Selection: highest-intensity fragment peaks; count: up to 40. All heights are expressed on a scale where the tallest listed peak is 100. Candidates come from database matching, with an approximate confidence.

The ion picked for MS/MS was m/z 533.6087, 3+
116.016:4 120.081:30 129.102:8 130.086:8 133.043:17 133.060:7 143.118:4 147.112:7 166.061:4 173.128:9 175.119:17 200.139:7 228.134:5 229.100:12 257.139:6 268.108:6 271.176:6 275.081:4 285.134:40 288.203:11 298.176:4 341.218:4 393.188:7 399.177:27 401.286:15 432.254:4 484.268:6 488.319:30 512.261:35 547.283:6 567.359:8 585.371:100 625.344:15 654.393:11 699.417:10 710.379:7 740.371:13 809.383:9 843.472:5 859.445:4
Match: FHNLIDC[Carbamidomethyl]NPSIIR
Chance of being right: 0.50
Other candidates: FHNIIDC[Carbamidomethyl]NPSIIR - 0.50
The sequence fits with Ile and with Leu.
Neutral mass: 1597.804 Da
Peak assignments under the best match: 120.081 (imm(F)), 133.043 (imm(C(cam))), 175.119 (y1), 200.139 (internal NL-28), 228.134 (internal NL), 257.139 (a2), 271.176 (y2-17), 275.081 (internal C[Carbamidomethyl]N), 285.134 (b2), 288.203 (y2), 298.176 (internal PSI), 341.218 (internal NLI), 399.177 (b3), 401.286 (y3), 484.268 (a4), 488.319 (y4), 512.261 (b4), 567.359 (y5-18), 585.371 (y5), 625.344 (b5), 699.417 (y6), 740.371 (b6), 859.445 (y7)

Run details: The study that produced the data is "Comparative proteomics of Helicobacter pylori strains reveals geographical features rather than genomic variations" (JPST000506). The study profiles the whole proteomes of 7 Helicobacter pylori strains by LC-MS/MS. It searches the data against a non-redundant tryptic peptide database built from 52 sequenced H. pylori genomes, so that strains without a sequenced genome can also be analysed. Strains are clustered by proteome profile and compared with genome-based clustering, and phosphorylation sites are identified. Conditions of this sample: organism: Helicobacter pylori. The protein sample was treated with trypsin for digestion.